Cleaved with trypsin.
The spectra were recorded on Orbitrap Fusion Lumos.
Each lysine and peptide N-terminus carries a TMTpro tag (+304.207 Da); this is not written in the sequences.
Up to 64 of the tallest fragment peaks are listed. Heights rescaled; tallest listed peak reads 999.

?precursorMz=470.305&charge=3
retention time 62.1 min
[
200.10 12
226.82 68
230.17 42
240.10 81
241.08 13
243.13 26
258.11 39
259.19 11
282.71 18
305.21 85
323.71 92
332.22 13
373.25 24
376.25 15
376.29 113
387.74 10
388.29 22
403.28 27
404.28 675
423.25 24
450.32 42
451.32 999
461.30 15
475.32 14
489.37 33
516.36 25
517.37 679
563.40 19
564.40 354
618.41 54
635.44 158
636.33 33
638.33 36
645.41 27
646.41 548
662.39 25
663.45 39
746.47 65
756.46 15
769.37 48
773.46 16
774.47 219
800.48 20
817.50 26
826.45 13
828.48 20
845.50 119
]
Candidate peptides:
* VIEQAIK (75%)
* VIEQALK (20%)
Leucine and isoleucine cannot be told apart here.
Observed mass: 1407.893 Da
Matched peaks (top candidate):
y1 +K: 451.32
y2 +I: 564.40
y2²⁺: 282.71
y3 +A: 635.44
b1 +V: 404.28
b2 +I: 517.37
b3 +E: 646.41
b4 +Q: 774.47
b5 +A: 845.50
y4-NH3: 746.47
b4-H2O: 756.46
b5-NH3: 828.48
a1: 376.29
a2: 489.37
a3: 618.41
a5: 817.50
int(QA): 200.10
int(EQ-H2O): 240.10
int(IE): 243.13
int(EQ): 258.11
whole tag: 305.21